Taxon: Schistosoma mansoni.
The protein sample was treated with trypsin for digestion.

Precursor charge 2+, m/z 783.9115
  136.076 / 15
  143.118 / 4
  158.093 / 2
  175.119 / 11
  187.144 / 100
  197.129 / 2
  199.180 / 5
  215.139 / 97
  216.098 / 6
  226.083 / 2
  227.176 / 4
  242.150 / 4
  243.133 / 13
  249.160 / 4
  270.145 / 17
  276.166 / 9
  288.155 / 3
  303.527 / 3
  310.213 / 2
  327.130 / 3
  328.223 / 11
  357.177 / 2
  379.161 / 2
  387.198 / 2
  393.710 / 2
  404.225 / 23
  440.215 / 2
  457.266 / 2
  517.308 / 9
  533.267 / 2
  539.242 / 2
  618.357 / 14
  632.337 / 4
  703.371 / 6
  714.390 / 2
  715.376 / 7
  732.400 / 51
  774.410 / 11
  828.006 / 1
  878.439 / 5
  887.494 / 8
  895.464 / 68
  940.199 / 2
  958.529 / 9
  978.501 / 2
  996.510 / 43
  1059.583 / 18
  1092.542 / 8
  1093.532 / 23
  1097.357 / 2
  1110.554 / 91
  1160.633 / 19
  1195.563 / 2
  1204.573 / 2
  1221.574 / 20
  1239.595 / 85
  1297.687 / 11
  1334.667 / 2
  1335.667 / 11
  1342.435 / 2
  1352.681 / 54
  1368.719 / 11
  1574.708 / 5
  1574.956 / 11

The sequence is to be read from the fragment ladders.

The precursor sits at m/z 783.9115 with charge 2+, so the neutral mass is 1565.808 Da.

From a start of water plus a proton (19.018), the y ions read from the C-terminal end:
y1 175.119: +156.101 = R
y2 276.166: +101.047 = T
y3 404.225: +128.059 = Q
y4 517.308: +113.083 = L/I
y5 618.357: +101.049 = T
y6 732.400: +114.043 = N
y7 895.464: +163.064 = Y
y8 996.510: +101.046 = T
y9 1110.554: +114.044 = N
y10 1239.595: +129.041 = E
y11 1352.681: +113.086 = L/I
Delta mass, final y ion to intact peptide (MH+): 214.13 = a gap (could be L/I + T, in either order)

The b ions, taken from the N-terminus, build up from a proton (1.007):
b2 215.139: +214.132 = a gap (could be L/I + T, in either order)
b3 328.223: +113.084 = L/I
b4 457.266: +129.043 = E

These singly charged ions give only part of the sequence: {214.132}LENTYNTLQTR. L stands for leucine or isoleucine, which have the same mass.

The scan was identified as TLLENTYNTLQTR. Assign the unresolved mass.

Gap 214.132 -> TL (214.132)
Its calculated mass is 1565.805 Da, and the precursor gives 1565.808.

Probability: 99%
Peak labels:
ion	m/z
a2	187.144
b2	215.139
y9	1110.554
y10	1239.595
y7	895.464
y11	1352.681
y6	732.400
y8	996.510
y9-NH3	1093.532
y3	404.225
Y immonium	136.076
y5	618.357
internal-LE	243.133
b3	328.223
y1	175.119
y4	517.308
y2	276.166
y9-H2O	1092.542
y6-NH3	715.376
internal-NT	216.098
y7-NH3	878.439
internal-LL-CO	199.180
internal-LL	227.176
internal-LQ	242.150
y8-H2O	978.501
y11-H2O	1334.667
y6-H2O	714.390
internal-LEN	357.177
internal-NTY	379.161
y3-NH3	387.198
b3-H2O	310.213
y1-NH3	158.093
b4	457.266
b2-H2O	197.129